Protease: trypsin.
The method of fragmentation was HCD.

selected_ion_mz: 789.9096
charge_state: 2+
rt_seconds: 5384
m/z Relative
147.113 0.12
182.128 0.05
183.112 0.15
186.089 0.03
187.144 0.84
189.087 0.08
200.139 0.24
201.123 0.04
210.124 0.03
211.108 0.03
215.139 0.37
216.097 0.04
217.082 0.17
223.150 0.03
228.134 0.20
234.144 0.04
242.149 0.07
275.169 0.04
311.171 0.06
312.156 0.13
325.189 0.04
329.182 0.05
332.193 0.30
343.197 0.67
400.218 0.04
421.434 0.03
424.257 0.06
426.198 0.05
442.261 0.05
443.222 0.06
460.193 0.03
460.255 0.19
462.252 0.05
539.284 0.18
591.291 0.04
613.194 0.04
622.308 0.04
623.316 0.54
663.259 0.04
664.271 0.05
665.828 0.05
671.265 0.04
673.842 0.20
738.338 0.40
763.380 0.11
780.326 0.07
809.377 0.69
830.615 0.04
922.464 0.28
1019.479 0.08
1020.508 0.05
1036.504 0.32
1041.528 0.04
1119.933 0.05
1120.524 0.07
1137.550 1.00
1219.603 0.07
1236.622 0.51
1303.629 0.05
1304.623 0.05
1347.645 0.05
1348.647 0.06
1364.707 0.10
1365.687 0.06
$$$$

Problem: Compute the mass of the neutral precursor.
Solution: 1577.805 Da, calculated as (m/z − 1.00728) × 2.

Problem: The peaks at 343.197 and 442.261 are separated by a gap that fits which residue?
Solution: The peaks are 99.064 apart, matching valine (V) with residue mass 99.068.

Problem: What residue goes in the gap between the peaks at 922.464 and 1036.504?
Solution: Delta = 114.040; match: asparagine (N) (residue mass 114.043).

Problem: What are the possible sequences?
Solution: TLQVTNLADYQGQK
Conf.: very strong, 99%

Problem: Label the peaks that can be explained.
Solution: 147.113: y1; 183.112: internal VT-18; 186.089: internal QG; 187.144: a2; 200.139: internal QV-28; 201.123: internal VT; 215.139: b2; 216.097: internal TN; 228.134: internal QV; 242.149: internal LQ; 275.169: y2; 311.171: internal QVT-18; 325.189: b3-18; 329.182: internal QVT; 332.193: y3; 343.197: b3; 400.218: internal TNLA; 424.257: b4-18; 442.261: b4; 443.222: y4-17; 460.255: y4; 623.316: y5; 673.842: y12-18^2; 738.338: y6; 809.377: y7; 922.464: y8; 1019.479: y9-17; 1036.504: y9; 1120.524: y10-17; 1137.550: y10; 1219.603: y11-17; 1236.622: y11; 1347.645: y12-17; 1348.647: y12-17 13C

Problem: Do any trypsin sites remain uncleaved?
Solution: It has none.

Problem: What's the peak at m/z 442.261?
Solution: At m/z 442.261 the ion is b4, which denotes the first 4 residues (TLQV), charge 1+.

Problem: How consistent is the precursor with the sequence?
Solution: Taking 789.9097 as the calculated m/z, the error equals -0.2 ppm.